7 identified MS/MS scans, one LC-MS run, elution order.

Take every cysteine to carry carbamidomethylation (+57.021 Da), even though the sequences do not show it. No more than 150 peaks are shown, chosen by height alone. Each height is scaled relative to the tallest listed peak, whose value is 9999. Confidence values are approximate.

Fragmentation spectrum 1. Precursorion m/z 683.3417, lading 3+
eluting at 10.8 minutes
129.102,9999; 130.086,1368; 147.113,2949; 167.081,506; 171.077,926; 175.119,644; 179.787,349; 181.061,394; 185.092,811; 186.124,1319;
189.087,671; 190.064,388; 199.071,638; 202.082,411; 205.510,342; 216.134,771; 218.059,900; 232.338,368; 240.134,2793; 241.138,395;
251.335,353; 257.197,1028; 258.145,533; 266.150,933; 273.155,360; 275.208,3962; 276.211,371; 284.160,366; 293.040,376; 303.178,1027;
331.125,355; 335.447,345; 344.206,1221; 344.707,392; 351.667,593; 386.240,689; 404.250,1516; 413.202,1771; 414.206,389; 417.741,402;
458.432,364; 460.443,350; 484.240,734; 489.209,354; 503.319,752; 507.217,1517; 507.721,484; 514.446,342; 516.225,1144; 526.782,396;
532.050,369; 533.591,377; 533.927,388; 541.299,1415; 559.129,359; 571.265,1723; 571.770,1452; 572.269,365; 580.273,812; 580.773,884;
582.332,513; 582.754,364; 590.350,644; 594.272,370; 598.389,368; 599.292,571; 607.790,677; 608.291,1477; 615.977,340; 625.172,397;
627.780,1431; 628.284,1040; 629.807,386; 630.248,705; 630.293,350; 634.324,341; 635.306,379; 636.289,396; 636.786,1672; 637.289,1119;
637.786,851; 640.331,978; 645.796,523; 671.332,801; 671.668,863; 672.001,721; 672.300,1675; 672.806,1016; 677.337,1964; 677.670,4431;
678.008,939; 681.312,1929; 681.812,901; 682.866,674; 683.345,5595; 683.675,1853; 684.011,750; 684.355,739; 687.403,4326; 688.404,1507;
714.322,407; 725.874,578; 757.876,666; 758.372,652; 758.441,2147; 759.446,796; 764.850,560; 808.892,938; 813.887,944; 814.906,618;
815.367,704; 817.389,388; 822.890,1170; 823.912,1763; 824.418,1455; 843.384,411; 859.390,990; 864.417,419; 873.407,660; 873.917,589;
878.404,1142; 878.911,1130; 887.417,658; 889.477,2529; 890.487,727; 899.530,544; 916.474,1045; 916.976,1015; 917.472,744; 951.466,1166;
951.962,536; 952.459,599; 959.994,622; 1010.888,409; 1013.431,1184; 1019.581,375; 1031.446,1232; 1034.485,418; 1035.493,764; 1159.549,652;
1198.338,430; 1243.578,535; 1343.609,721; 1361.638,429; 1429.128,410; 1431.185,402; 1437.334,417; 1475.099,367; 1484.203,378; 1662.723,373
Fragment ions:
- y1 +K, 147.113
- y2 +K, 275.208
- y3 +E, 404.250
- y4 +V, 503.319
- y5 +S, 590.350
- y6 +P, 687.403
- y6^2+, 344.206
- y7 +A, 758.441
- y8 +M, 889.477
- y15^2+, 823.912
- y17^2+ +GK, 916.474
- y18^2+ +S, 959.994
- y18^3+, 640.331
- b8, 859.390
- b10 +GD, 1031.446
- b10^2+, 516.225
- b11 +K, 1159.549
- b11^2+, 580.273
- b12^2+ +M, 645.796
- b13 +A, 1361.638
- b13^2+, 681.312
- b16^2+ +PSV, 822.890
- b17^2+ +E, 887.417
- b18^2+ +K, 951.466
- y1-18, 129.102
- y1-17, 130.086
- y2-18, 257.197
- y3-18, 386.240
- y15-18^2+, 814.906
- b2-18, 199.071
- b10-18, 1013.431
- b10-18^2+, 507.217
- b11-18^2+, 571.265
- b12-18^2+, 636.786
- b13-18, 1343.609
- b13-18^2+, 672.300
- b15-17^2+, 764.850
- b16-18^2+, 813.887
- b17-18^2+, 878.404
- a2, 189.087
- precursor-18^3+, 677.337
- precursor-17^3+, 677.670
- precursor^3+, 683.345
- internal PS-18, 167.081
- internal PS, 185.092
- internal GK, 186.124
- internal EK-18, 240.134
- internal EK, 258.145
- internal PSV-18, 266.150
- internal SGK, 273.155
- internal PSV, 284.160
- internal PSVE, 413.202
- internal PSVEK, 541.299
- internal EK-18 iso1, 241.138
- y2 iso1, 276.211
- y6^2+ iso1, 344.707
- internal PSVE iso1, 414.206
- b10-18^2+ iso1, 507.721
- b11-18^2+ iso1, 571.770
- b11-18^2+ iso2, 572.269
- b11^2+ iso1, 580.773
- b12-18^2+ iso1, 637.289
- b12-18^2+ iso2, 637.786
- b13-18^2+ iso1, 672.806
- precursor-17^3+ iso1, 678.008
- b13^2+ iso1, 681.812
- precursor^3+ iso1, 683.675
- precursor^3+ iso2, 684.011
- y6 iso1, 688.404
- y7 iso1, 759.446
- y15^2+ iso1, 824.418
- b17-18^2+ iso1, 878.911
- y8 iso1, 890.487
- y17^2+ iso1, 916.976
- y17^2+ iso2, 917.472
- b18^2+ iso1, 951.962
- b18^2+ iso2, 952.459
Match: ESGKADRDGDKMAPSVEKK (0.99)
Formula: C83H142N26O32S; Protein: Cytoplasmic dynein 1 heavy chain 1 (DYNC1H1, Q14204); Location: 167-185

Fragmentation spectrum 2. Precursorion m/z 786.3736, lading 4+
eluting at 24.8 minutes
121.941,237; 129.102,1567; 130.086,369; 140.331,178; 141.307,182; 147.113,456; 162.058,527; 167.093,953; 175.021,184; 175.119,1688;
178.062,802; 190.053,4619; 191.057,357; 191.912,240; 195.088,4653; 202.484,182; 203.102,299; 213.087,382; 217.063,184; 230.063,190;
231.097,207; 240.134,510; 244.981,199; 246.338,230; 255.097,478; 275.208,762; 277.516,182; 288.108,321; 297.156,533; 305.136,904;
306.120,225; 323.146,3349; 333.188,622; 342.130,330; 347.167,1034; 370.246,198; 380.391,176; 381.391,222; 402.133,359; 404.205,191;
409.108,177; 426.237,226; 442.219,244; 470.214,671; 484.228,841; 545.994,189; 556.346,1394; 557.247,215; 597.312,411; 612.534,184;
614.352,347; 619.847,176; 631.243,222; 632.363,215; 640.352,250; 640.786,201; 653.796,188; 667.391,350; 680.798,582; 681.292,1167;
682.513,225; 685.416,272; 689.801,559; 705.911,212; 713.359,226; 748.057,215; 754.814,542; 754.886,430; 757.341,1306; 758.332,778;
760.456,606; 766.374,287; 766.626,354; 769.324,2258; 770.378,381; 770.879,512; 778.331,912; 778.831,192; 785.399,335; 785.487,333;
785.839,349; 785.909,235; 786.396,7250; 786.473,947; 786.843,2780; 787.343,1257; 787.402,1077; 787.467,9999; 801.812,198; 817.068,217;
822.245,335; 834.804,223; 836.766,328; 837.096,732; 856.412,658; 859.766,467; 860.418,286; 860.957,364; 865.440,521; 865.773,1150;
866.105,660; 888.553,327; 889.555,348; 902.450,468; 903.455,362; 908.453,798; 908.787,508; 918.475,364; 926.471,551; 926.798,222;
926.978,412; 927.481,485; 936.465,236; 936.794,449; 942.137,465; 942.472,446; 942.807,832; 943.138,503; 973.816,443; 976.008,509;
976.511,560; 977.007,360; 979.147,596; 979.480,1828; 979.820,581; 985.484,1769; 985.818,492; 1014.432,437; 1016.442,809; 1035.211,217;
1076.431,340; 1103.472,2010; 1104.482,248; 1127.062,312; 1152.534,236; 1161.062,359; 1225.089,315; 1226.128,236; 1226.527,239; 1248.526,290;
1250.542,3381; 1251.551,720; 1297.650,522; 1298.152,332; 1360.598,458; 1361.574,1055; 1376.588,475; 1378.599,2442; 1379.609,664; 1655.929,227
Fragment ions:
- y1 +K, 147.113
- y2 +K, 275.208
- y5 +EVE, 632.363
- y6 +K, 760.456
- y7 +K, 888.553
- y11^2+, 667.391
- y14^2+ +EEE, 860.957
- y15^2+ +M, 926.471
- y16^2+ +V, 976.008
- y22^2+, 1297.650
- y22^3+, 865.440
- y23^3+ +E, 908.453
- y24^3+ +T, 942.137
- b1 +[Acetyl]-M[Oxidation], 190.053
- y1-18, 129.102
- y1-17, 130.086
- y5-18, 614.352
- b2-64, 255.097
- b3-18, 402.133
- a1, 162.058
- precursor-64^4+, 770.378
- b1 iso1, 191.057
- y22^3+ iso1, 865.773
- y22^3+ iso2, 866.105
- y7 iso1, 889.555
- y23^3+ iso1, 908.787
- y15^2+ iso1, 926.978
- y15^2+ iso2, 927.481
- y24^3+ iso1, 942.472
- y24^3+ iso2, 942.807
- y24^3+ iso3, 943.138
- y16^2+ iso1, 976.511
- y16^2+ iso2, 977.007
- y22^2+ iso1, 1298.152
Match: [Acetyl]-M[Oxidation]ETESGNQEKVMEEESTEKKKEVEKK (0.99)
Formula: C128H216N34O53S2; Protein: La-related protein 7 (LARP7, Q4G0J3); Location: 1-26
Probable co-eluting peptide: GHQFSCVCLHGDR [z=2] - y1 175.119, b2 195.088, b3 323.146, y3 347.167, b4 470.214, y4 484.228, b5 557.247, y5 597.312, y6 757.341, y7 856.412, y8 1016.442, y9 1103.472, b10 1226.527, y10 1250.542, y11 1378.599

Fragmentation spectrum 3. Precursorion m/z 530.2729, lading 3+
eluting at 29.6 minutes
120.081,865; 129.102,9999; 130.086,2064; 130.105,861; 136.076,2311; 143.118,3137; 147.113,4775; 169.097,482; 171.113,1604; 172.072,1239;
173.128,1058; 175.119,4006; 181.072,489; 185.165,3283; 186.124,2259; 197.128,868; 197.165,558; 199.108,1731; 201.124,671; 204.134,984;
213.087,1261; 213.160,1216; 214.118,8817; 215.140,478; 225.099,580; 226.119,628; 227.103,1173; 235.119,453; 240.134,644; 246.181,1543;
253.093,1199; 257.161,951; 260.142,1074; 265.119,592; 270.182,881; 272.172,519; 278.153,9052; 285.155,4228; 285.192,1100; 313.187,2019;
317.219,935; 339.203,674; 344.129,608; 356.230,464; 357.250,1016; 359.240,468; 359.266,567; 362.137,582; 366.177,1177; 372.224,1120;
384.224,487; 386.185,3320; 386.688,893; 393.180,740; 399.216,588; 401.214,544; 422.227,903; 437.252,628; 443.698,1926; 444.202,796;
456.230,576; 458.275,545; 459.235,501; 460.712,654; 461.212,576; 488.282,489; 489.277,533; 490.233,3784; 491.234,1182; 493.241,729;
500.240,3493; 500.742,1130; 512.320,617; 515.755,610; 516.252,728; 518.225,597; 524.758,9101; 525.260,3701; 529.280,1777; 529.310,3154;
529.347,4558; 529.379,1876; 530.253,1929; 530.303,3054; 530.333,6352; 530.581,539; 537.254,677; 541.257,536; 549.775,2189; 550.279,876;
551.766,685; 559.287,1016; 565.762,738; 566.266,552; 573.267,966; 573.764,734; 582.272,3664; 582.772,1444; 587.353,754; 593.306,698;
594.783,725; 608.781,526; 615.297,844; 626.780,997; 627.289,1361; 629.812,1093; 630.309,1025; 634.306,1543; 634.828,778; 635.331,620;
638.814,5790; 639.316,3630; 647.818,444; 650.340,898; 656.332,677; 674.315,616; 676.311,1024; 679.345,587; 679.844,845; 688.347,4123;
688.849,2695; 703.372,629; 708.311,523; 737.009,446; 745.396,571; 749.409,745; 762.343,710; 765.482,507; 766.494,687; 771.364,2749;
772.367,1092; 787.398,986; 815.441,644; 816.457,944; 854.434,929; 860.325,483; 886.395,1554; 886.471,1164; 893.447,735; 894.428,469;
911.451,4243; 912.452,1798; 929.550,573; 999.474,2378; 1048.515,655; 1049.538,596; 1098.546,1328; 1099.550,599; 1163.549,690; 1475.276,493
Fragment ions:
- y1 +K, 147.113
- y2 +M, 278.153
- y3 +D, 393.180
- y4 +P, 490.233
- y5 +H, 627.289
- y7 +AR, 854.434
- y8 +G, 911.451
- y8^2+, 456.230
- y9 +H, 1048.515
- y9^2+, 524.758
- y10^2+ +D, 582.272
- y11^2+ +L, 638.814
- y12^2+ +V, 688.347
- y12^3+, 459.235
- b2 +[Carbamyl]-GL, 214.118
- b3 +V, 313.187
- b12^2+, 656.332
- y1-18, 129.102
- y1-17, 130.086
- y2-18, 260.142
- y8-18, 893.447
- y8-17, 894.428
- y9-18^2+, 515.755
- y10-18^2+, 573.267
- y11-18^2+, 629.812
- y12-18^2+, 679.345
- b12-17^2+, 647.818
- a2, 186.124
- a3, 285.192
- internal LV-28, 185.165
- internal PD, 213.087
- internal LV, 213.160
- internal DH-28, 225.099
- internal HP, 235.119
- internal DH, 253.093
- internal PDM, 344.129
- internal LDH, 366.177
- internal HGAR, 422.227
- y1-18 iso1, 130.105
- y4 iso1, 491.234
- y9-18^2+ iso1, 516.252
- y9^2+ iso1, 525.260
- y10-18^2+ iso1, 573.764
- y10^2+ iso1, 582.772
- y11-18^2+ iso1, 630.309
- y11^2+ iso1, 639.316
- y12-18^2+ iso1, 679.844
- y12^2+ iso1, 688.849
- y8 iso1, 912.452
Match: [Carbamyl]-GLVLDHGARHPDMK (0.99)
Formula: C67H109N23O20S

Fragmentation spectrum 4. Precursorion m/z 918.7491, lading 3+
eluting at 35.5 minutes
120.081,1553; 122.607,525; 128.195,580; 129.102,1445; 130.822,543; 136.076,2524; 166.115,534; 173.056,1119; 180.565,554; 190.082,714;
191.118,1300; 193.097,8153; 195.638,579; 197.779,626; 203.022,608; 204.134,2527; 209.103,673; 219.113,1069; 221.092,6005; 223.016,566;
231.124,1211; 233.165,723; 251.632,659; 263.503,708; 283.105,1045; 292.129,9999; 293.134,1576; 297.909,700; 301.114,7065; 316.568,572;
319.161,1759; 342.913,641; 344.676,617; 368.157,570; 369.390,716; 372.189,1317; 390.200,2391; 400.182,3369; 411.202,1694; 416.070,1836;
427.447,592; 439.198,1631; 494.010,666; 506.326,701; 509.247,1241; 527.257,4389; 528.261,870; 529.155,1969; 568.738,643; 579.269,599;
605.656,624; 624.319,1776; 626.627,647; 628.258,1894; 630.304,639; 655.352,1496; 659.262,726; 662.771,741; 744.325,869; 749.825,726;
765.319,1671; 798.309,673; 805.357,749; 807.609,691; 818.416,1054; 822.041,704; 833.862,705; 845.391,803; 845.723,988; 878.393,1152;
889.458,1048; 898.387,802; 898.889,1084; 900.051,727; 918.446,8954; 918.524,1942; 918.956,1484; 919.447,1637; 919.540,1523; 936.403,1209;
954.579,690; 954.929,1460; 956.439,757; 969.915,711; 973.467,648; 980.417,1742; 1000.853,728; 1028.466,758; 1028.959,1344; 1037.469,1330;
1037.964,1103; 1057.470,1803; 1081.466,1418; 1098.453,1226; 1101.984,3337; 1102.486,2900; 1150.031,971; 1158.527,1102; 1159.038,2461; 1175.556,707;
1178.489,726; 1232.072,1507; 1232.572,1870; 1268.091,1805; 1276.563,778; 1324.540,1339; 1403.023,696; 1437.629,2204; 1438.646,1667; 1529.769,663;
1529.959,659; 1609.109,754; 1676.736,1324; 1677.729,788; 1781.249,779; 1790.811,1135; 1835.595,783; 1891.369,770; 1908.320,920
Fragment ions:
- y2 +GK, 204.134
- y3 +D, 319.161
- y4 +A, 390.200
- y5 +H, 527.257
- y6 +K, 655.352
- y7 +Y, 818.416
- y8 +A, 889.458
- y17^2+, 1037.469
- y18^2+ +E, 1101.984
- y19^2+ +I, 1158.527
- y20^2+ +F, 1232.072
- y21^3+ +A, 845.391
- b2 +GY, 221.092
- b3 +A, 292.129
- b4 +F, 439.198
- y1-18, 129.102
- y4-18, 372.189
- y5-18, 509.247
- y17-18^2+, 1028.466
- y17-17^2+, 1028.959
- a2, 193.097
- a4, 411.202
- internal DG, 173.056
- internal AF-28, 191.118
- internal HA, 209.103
- internal AF, 219.113
- immonium F, 120.081
- immonium Y, 136.076
- b3 iso1, 293.134
- y5 iso1, 528.261
- y21^3+ iso1, 845.723
- y17^2+ iso1, 1037.964
- y18^2+ iso1, 1102.486
- y19^2+ iso1, 1159.038
- y20^2+ iso1, 1232.572
Match: GYAFIEYEHERDMHSAYKHADGK (0.99)
Formula: C122H172N34O38S; Protein: U1 small nuclear ribonucleoprotein 70 kDa (SNRNP70, P08621); Location: 145-167

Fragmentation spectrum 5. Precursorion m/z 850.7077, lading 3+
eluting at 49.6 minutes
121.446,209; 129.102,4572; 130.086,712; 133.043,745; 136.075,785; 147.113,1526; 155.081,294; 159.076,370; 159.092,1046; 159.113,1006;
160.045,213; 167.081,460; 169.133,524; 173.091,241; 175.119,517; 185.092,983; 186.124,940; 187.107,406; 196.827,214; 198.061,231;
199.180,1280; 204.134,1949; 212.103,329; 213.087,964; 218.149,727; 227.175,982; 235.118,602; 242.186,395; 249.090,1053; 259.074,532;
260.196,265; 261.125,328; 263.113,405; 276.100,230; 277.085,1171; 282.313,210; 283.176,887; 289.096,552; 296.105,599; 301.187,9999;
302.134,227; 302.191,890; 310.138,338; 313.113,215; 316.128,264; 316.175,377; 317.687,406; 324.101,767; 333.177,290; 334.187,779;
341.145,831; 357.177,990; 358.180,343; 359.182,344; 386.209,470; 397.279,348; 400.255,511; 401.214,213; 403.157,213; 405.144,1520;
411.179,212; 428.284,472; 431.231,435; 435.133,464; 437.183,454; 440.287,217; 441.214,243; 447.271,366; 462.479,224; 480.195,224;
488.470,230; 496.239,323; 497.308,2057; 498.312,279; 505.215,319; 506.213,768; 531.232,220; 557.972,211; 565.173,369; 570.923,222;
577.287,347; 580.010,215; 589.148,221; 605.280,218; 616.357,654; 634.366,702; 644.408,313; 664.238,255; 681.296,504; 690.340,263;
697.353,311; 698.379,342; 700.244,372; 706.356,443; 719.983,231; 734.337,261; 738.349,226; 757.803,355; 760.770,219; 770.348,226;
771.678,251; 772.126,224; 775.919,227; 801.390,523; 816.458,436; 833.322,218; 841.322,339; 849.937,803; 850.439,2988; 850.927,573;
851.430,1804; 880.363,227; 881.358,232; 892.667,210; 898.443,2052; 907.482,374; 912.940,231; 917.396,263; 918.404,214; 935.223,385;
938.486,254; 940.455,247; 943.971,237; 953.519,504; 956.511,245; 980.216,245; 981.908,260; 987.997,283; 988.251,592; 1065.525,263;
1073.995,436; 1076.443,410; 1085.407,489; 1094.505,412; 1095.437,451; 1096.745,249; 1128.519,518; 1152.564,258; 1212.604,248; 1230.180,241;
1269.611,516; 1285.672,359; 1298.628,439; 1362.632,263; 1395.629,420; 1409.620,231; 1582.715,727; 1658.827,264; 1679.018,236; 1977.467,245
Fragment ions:
- y1 +K, 147.113
- y2 +G, 204.134
- y3 +P, 301.187
- y4 +V, 400.255
- y5 +P, 497.308
- y6 +H, 634.366
- y6^2+, 317.687
- y8 +CI, 907.482
- y12, 1395.629
- b2 +M[Oxidation]E, 277.085
- b3 +Q, 405.144
- b4 +C, 565.173
- b6 +YL, 841.322
- b11^2+, 757.803
- y1-18, 129.102
- y1-17, 130.086
- y2-18, 186.124
- y2-17, 187.107
- y3-18, 283.176
- y18-18^2+, 1128.519
- b2-64, 213.087
- b2-18, 259.074
- b3-64, 341.145
- b5-64, 664.238
- a2, 249.090
- internal HPV, 334.187
- internal CIH, 411.179
- internal CYL, 437.183
- internal IHPV, 447.271
- immonium C(cam), 133.043
- immonium Y, 136.075
- immonium W, 159.092
- y3 iso1, 302.191
- y5 iso1, 498.312
Match: M[Oxidation]EQCYLKWDEDECIHPVPGK (0.99)
Formula: C110H164N28O36S3; Protein: Fibrillin-2 (FBN2, P35556); Location: 1000-1019

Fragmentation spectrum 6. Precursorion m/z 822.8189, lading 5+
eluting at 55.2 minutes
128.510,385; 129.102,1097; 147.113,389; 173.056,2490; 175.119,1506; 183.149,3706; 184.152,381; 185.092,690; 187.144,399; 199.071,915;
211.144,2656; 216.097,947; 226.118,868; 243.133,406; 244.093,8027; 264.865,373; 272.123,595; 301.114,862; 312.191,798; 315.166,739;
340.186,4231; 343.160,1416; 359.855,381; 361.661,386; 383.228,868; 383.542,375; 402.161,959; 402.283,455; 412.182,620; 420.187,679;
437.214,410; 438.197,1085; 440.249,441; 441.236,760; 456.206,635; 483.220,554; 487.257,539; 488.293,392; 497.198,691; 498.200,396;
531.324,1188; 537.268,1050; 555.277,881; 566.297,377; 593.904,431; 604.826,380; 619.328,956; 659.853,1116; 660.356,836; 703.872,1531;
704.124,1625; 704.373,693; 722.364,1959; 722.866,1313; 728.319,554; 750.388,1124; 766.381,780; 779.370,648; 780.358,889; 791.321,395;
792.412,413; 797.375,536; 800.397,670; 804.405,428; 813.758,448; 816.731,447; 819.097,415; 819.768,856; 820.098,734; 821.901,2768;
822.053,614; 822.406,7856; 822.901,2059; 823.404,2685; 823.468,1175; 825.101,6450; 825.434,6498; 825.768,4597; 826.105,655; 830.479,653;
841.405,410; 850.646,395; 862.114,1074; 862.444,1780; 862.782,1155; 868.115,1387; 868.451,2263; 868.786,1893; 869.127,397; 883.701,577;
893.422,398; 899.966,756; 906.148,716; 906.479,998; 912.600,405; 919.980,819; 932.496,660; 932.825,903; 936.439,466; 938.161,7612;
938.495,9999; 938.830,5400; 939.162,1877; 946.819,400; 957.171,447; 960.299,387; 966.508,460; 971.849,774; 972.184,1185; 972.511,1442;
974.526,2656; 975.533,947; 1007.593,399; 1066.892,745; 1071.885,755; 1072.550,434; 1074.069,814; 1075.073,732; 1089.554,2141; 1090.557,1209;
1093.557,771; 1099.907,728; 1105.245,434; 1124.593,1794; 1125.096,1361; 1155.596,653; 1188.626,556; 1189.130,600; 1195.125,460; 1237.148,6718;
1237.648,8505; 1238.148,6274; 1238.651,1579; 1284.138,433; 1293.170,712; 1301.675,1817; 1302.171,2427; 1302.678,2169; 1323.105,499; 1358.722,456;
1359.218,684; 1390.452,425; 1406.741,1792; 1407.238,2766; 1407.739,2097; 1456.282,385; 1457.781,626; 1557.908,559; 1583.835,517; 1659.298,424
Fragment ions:
- y1 +R, 175.119
- y3 +KV, 402.283
- y4 +E, 531.324
- y7 +GLE, 830.479
- y9 +GS, 974.526
- y10 +D, 1089.554
- y12^2+ +TK, 659.853
- y19^2+, 1074.069
- y20^2+ +T, 1124.593
- y21^2+ +Q, 1188.626
- y22^2+ +P, 1237.148
- y22^3+, 825.101
- y23^2+ +E, 1301.675
- y23^3+, 868.115
- y25^2+ +PI, 1406.741
- y25^3+, 938.161
- y26^3+ +T, 971.849
- y29^3+ +GDQ, 1071.885
- b2 +DG, 173.056
- b3 +A, 244.093
- b4 +V, 343.160
- b9, 797.375
- y14-17^2+, 766.381
- b6-17, 497.198
- b9-18, 779.370
- b9-17, 780.358
- b11-17, 936.439
- a3, 216.097
- a4, 315.166
- internal PI-28, 183.149
- internal PS, 185.092
- internal PI, 211.144
- internal PQ, 226.118
- internal IE, 243.133
- internal VGD, 272.123
- internal GDQ, 301.114
- internal TPI, 312.191
- internal PIE, 340.186
- internal PSVV, 383.228
- internal GDQT, 402.161
- internal QTPI, 440.249
- internal TPIE, 441.236
- internal EPQT, 456.206
- internal PSVVGD, 555.277
- internal PI-28 iso1, 184.152
- b6-17 iso1, 498.200
- y12^2+ iso1, 660.356
- y22^3+ iso1, 825.434
- y22^3+ iso2, 825.768
- y22^3+ iso3, 826.105
- y23^3+ iso1, 868.451
- y23^3+ iso2, 868.786
- y23^3+ iso3, 869.127
- y25^3+ iso1, 938.495
- y25^3+ iso2, 938.830
- y25^3+ iso3, 939.162
- y26^3+ iso1, 972.184
- y26^3+ iso2, 972.511
- y9 iso1, 975.533
- y10 iso1, 1090.557
- y20^2+ iso1, 1125.096
- y21^2+ iso1, 1189.130
- y22^2+ iso1, 1237.648
- y22^2+ iso2, 1238.148
- y22^2+ iso3, 1238.651
- y23^2+ iso1, 1302.171
- y23^2+ iso2, 1302.678
- y25^2+ iso1, 1407.238
- y25^2+ iso2, 1407.739
Match: DGAVNGPSVVGDQTPIEPQTSIERLTETKDGSGLEEKVR selected as M+1 (0.90)
Formula: C172H286N50O66; Protein: Nuclear autoantigenic sperm protein (NASP, P49321); Location: 377-415

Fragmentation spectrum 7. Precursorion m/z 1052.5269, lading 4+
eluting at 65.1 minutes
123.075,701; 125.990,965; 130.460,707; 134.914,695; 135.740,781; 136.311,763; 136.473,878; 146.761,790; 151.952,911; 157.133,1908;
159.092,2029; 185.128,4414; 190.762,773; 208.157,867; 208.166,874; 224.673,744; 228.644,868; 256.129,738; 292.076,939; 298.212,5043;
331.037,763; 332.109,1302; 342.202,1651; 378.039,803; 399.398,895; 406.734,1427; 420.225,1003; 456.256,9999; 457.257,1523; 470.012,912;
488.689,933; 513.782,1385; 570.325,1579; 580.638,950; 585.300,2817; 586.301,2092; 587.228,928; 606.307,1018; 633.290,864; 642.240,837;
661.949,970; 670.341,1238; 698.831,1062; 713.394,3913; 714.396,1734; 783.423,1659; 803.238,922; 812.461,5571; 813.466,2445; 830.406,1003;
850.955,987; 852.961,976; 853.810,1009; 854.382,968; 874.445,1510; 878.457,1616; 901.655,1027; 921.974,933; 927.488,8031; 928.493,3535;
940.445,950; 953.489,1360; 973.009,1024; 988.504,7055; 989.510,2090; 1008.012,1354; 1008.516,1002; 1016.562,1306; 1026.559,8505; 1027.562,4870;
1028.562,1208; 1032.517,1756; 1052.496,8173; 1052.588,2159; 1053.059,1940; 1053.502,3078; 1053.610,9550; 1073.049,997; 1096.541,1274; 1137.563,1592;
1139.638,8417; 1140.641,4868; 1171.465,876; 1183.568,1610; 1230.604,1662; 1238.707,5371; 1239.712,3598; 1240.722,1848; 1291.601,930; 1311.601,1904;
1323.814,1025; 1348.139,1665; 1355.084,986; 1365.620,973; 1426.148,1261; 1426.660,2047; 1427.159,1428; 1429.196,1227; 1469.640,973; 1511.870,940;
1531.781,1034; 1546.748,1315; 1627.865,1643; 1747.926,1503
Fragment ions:
- y4, 456.256
- y5 +E, 585.300
- y6 +K, 713.394
- y7 +V, 812.461
- y7^2+, 406.734
- y8 +D, 927.488
- y9 +V, 1026.559
- y9^2+, 513.782
- y10 +I, 1139.638
- y10^2+, 570.325
- y11 +V, 1238.707
- y16^2+, 878.457
- y17^2+ +S, 921.974
- y19^2+ +AT, 1008.012
- b2 +LA, 185.128
- b3 +I, 298.212
- b7, 783.423
- b15^2+, 874.445
- b14-17^2+, 830.406
- b25-18^2+, 1426.148
- a2, 157.133
- internal SED, 332.109
- internal ILD, 342.202
- immonium W, 159.092
- y4 iso1, 457.257
- y5 iso1, 586.301
- y6 iso1, 714.396
- y7 iso1, 813.466
- y8 iso1, 928.493
- y19^2+ iso1, 1008.516
- y9 iso1, 1027.562
- y9 iso2, 1028.562
- y10 iso1, 1140.641
- y11 iso1, 1239.712
- y11 iso2, 1240.722
- b25-18^2+ iso1, 1426.660
- b25-18^2+ iso2, 1427.159
Match: LAILDQELEHKEQEAWEEATSEDSSVVIVDVKEPSPR selected as M+1 (0.90)
Formula: C182H289N47O67; Protein: TP53-binding protein 1 (TP53BP1, Q12888); Location: 731-767

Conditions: In terms of species, the sample is from Homo sapiens. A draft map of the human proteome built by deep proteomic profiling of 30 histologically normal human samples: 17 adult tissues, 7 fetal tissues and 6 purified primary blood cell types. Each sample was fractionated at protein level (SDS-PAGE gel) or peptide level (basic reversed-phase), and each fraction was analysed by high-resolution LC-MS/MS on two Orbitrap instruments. Experimental condition: clinical group: histologically normal; time: fetal; material: ovary; extract: basic reversed-phase peptide fractionation; method: basic reversed-phase fractionation, LTQ Orbitrap Elite; fraction: 05. Protease used: trypsin. The spectra were recorded with HCD fragmentation.